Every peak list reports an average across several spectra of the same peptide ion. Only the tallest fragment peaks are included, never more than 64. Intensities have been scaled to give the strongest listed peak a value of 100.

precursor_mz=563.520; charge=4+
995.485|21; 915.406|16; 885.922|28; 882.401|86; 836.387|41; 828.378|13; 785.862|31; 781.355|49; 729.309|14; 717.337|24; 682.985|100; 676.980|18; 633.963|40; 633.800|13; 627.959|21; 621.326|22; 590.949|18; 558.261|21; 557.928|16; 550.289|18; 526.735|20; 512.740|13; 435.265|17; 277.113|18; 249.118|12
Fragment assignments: 249.118: FE-CO internal | 277.113: FE internal | 435.265: y3 | 550.289: y4 | 557.928: y14³⁺ | 558.261: y9-NH3²⁺ | 590.949: y15³⁺ | 621.326: y5 | 633.963: y16³⁺ | 682.985: y17³⁺ | 717.337: y12²⁺ | 781.355: y6 | 785.862: y13²⁺ | 836.387: y14²⁺ | 882.401: y7 | 885.922: y15²⁺ | 995.485: y8
Match: GFFEVTHDVSHLTC(+57.02)ADFLR (0.99)
Molecular formula: C101H147N27O30S; Calculated mass: 2250.0528 Da; Share of listed intensity explained: 81%; Cleavages seen: 12 of 18; Order not fixed by the main ion series: G1-F2, D8-H11, F17-R19

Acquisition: The sample was obtained from Zea mays. Fragmentation: CID.